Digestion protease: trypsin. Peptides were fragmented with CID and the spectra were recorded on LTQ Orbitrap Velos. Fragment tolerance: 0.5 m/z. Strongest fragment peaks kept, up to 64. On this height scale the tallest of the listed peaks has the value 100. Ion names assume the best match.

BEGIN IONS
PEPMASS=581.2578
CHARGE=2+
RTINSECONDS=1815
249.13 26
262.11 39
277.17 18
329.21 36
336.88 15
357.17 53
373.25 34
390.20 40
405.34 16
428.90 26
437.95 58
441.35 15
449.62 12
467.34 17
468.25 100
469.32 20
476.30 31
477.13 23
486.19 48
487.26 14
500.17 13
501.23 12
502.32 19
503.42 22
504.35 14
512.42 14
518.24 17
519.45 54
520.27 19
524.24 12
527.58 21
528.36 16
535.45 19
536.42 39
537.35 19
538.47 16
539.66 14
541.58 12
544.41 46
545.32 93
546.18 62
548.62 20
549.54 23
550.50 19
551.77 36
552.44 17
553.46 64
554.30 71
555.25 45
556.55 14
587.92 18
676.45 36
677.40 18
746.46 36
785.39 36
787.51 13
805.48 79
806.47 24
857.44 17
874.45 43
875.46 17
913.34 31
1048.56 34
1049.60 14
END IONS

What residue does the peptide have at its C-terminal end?
K, lysine.

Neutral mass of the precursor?
Taking the proton mass 1.00728 off the m/z and then multiplying by 2 gives 1160.501 Da.

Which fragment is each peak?
476.30: y4+
676.45: y6+ +SI
805.48: y7+ +E
1048.56: y8+ +Y(ph)
357.17: b2+ +IY(ph)
486.19: b3+ +E
468.25: b3-H2O+
329.21: a2+
469.32: b3-H2O+ isotope
487.26: b3+ isotope
677.40: y6+ isotope
806.47: y7+ isotope
1049.60: y8+ isotope

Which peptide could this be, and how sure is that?
IY(ph)ESIEEAK, 95%

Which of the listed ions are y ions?
y4, y6, y7 and y8.

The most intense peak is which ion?
Peak m/z 468.25 -> b3-H2O+: the first 3 residues (IYE), charge 1+ after loss of water.

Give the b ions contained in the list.
b2 and b3.